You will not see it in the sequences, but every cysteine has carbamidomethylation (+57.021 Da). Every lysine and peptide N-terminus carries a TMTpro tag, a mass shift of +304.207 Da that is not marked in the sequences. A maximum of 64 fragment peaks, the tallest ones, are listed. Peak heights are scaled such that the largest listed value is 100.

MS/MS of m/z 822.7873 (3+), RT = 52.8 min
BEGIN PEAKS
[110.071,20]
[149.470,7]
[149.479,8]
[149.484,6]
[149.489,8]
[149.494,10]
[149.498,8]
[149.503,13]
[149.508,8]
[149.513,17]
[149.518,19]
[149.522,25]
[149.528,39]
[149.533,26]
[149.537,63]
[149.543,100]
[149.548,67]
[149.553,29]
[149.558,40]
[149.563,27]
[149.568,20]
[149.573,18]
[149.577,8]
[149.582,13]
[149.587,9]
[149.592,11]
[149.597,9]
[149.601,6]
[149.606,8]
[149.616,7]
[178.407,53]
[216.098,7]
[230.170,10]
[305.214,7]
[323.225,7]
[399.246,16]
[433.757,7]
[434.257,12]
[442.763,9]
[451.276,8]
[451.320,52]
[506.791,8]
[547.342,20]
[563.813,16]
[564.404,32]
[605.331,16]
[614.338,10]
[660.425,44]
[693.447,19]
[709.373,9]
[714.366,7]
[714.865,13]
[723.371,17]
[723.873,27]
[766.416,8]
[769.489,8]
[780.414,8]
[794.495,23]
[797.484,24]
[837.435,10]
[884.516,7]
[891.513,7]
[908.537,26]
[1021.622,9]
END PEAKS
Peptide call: ELLHSQNTW(+31.99)LNTELK
Estimated confidence: 90%
Alternative assignments: none
Chemical formula: C97[13C]14H178N24[15N]4O34 | Precursor mass error: -0.4 ppm | Bond coverage: 14 of 14 | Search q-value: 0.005 | Precursor neutral mass: 2465.340 Da
Interpreted peaks:
451.320 → y1
660.425 → b3
564.404 → y2
723.873 → b9++ iso1
908.537 → y5
797.484 → b4
794.495 → y4
547.342 → b2
110.071 → imm. H
693.447 → y3
723.371 → b9++
563.813 → b7++
399.246 → b4++
605.331 → b8-H2O++
714.865 → b9-NH3++
434.257 → b1
614.338 → b8++
1021.622 → y6
442.763 → b5++
769.489 → a4
506.791 → b6++
714.366 → b9-H2O++
305.214 → cleaved tag
884.516 → b5
433.757 → b5-H2O++
891.513 → y5-NH3

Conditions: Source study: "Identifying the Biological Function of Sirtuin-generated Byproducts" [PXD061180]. Taxonomy: Homo sapiens. Sample details: strain: HCT116; material: cell lysate; extract: soluble fraction after 48-58 °C heat gradient; multiplexed treatments: water control, O-acetyl-ADP-ribose, ADP-ribose, nicotinamide, NAD, AMP (1 mM each). enzyme=trypsin. Recorded with HCD fragmentation (instrument: Orbitrap Fusion Lumos).